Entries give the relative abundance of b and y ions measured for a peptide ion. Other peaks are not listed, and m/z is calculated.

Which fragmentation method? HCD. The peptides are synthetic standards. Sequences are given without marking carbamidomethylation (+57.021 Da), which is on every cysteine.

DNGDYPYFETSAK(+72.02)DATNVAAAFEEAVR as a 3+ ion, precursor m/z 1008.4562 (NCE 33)
-----
175.1190 | 24 y1
230.0771 | 11 b2
287.0986 | 11 b3
345.2245 | 12 y3
402.1255 | 23 b4
474.2671 | 12 y4
565.1889 | 12 b5
603.3097 | 13 y5
750.3781 | 29 y6
821.4152 | 42 y7
892.4523 | 58 y8
963.4894 | 100 y9
1062.5579 | 26 y10
1176.6007 | 27 y11
1277.6484 | 17 y12
1348.6855 | 13 y13
1463.7125 | 9 y14
-----

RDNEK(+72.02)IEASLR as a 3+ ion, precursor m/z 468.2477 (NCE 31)
-----
175.1190 | 38 y1
272.1353 | 5 b2
288.2030 | 8 y2
344.7030 | 1 y6++
358.1721 | 21 b5++
375.2350 | 25 y3
386.1783 | 6 b3
444.7611 | 2 y7++
446.2722 | 48 y4
515.2208 | 26 b4
575.3148 | 100 y5
688.3988 | 49 y6
715.3369 | 70 b5
828.4210 | 9 b6
957.4636 | 4 b7
-----

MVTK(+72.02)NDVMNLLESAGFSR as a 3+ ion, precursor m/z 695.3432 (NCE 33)
-----
175.1190 | 45 y1
231.1162 | 21 b2
466.2408 | 39 y4
537.2780 | 30 y5
624.3100 | 56 y6
753.3526 | 100 y7
866.4366 | 88 y8
1105.5016 | 28 b9
1218.5857 | 24 b10
1752.8585 | 21 y15
-----

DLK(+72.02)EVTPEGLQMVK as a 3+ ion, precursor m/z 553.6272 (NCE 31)
-----
147.1128 | 70 y1
246.1812 | 13 y2
377.2217 | 16 y3
429.2344 | 94 b3
451.2442 | 91 y8++
501.7681 | 6 y9++
505.2803 | 9 y4
558.2770 | 100 b4
618.3643 | 13 y5
657.3454 | 21 b5
675.3858 | 45 y6
707.3502 | 4 b12++
758.3931 | 13 b6
772.4236 | 5 y13++
804.4284 | 27 y7
901.4811 | 38 y8
1002.5289 | 3 y9
-----

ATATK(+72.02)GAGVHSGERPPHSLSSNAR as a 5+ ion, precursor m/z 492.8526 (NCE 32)
-----
173.0921 | 74 b2
175.1190 | 11 y1
180.6031 | 1 y3++
224.1192 | 1 y4++
244.1292 | 3 b3
246.1561 | 4 y2
267.6352 | 1 y5++
273.1501 | 1 b5++
324.1772 | 1 y6++
337.1794 | 3 b7++
345.1768 | 1 b4
360.1990 | 8 y3
367.6932 | 2 y7++
415.2243 | 1 b9++
447.2310 | 18 y4
450.9006 | 2 y12+++
465.9040 | 2 b14+++
469.9078 | 2 y13+++
498.9185 | 3 y14+++
534.2631 | 44 y5
544.6047 | 25 y15+++
555.7805 | 16 b12++
576.2922 | 3 b17+++
577.6276 | 1 y16+++
596.6347 | 18 y17+++
602.3144 | 2 b6
605.3029 | 2 b18+++
611.3260 | 5 y11++
620.3018 | 11 b13++
620.3137 | 11 y18+++
639.3209 | 100 y19+++
647.3471 | 5 y6
672.0082 | 1 b20+++
675.8473 | 1 y12++
701.0189 | 5 b21+++
704.3580 | 14 y13++
706.0262 | 53 y20+++
734.3792 | 7 y7
739.7088 | 23 y21+++
747.8740 | 35 y14++
763.3879 | 2 y22+++
816.4035 | 18 y15++
894.4484 | 1 y17++
958.4777 | 4 y19++
968.4908 | 1 y9
1065.5436 | 1 y10
-----

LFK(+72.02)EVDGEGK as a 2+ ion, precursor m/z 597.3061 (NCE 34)
-----
147.1128 | 34 y1
204.1343 | 54 y2
261.1598 | 18 b2
333.1768 | 10 y3
390.1983 | 75 y4
461.2758 | 23 b3
467.2298 | 17 y8++
505.2253 | 51 y5
540.7640 | 15 y9++
604.2937 | 66 y6
733.3363 | 91 y7
933.4524 | 100 y8
1080.5208 | 22 y9
-----

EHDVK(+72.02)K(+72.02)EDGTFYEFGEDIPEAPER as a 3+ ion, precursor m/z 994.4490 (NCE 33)
-----
175.1190 | 13 y1
267.1088 | 5 b2
349.6770 | 8 y6++
382.1357 | 8 b3
401.2143 | 20 y3
472.2514 | 30 y4
481.2041 | 6 b4
601.2940 | 6 y5
642.2911 | 4 b10++
681.3203 | 18 b5
698.3468 | 100 y6
715.8253 | 2 b11++
811.4308 | 23 y7
861.8783 | 2 b13++
881.4363 | 14 b6
926.4578 | 19 y8
1010.4789 | 11 b7
1055.5004 | 9 y9
1112.5219 | 35 y10
1125.5059 | 5 b8
1182.5273 | 4 b9
1259.5902 | 21 y11
1283.5750 | 9 b10
1388.6328 | 9 y12
1430.6434 | 8 b11
1551.6962 | 4 y13
1593.7068 | 4 b12
1722.7494 | 4 b13
-----